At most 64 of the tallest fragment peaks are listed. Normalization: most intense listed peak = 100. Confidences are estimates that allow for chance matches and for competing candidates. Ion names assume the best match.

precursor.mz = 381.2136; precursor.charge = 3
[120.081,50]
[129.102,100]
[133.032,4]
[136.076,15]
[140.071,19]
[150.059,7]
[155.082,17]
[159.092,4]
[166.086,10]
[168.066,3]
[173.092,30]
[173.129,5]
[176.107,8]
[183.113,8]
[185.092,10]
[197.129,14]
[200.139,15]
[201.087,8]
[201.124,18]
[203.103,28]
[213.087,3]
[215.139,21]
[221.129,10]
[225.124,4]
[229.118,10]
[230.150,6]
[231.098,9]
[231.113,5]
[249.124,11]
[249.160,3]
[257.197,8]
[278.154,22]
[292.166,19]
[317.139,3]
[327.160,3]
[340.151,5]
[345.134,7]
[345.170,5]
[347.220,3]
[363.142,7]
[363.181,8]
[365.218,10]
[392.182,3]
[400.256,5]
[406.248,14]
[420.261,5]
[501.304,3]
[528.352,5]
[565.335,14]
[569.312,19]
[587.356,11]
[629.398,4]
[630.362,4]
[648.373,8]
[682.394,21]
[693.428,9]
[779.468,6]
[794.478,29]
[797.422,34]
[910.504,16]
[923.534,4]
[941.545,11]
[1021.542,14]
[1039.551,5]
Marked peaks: y1 +F 166.086, y3 +AK 365.218, y3^2 183.113, y5 +SI 565.335, y6 +K 693.428, y6^2 347.220, y7 +T 794.478, y8 +F 941.545, b2 +AE 201.087, y8-H2O 923.534, a2 173.092, int KSIA 400.256, immonium F 120.081
ID: AEFTKSIAKF, high, 99%
Error: +0.9 ppm | Bonds covered: 6 of 9 | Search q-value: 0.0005 | Taxon: Homo sapiens | Residues the ladder does not order: A1-E2, S6-I7, A8-K9
Likely co-fragmented peptide: TELDLYKKM, charge 3, m/z 380.87; its peaks: y1 150.059, b2 231.098, y2 278.154, y3 406.248, y4 569.312, y5 682.394, y6 797.422, y7 910.504, y8 1039.551

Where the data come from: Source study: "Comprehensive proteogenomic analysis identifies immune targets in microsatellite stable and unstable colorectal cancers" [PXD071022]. Taxonomy: Homo sapiens. Conditions of this sample: material: primary tumor tissue (colon); clinical group: colorectal signet ring cell carcinoma; extract: HLA class I peptides (W6/32 immunoprecipitation). Protease treatment was omitted before the peptides were measured. MS instrument: Orbitrap Ascend.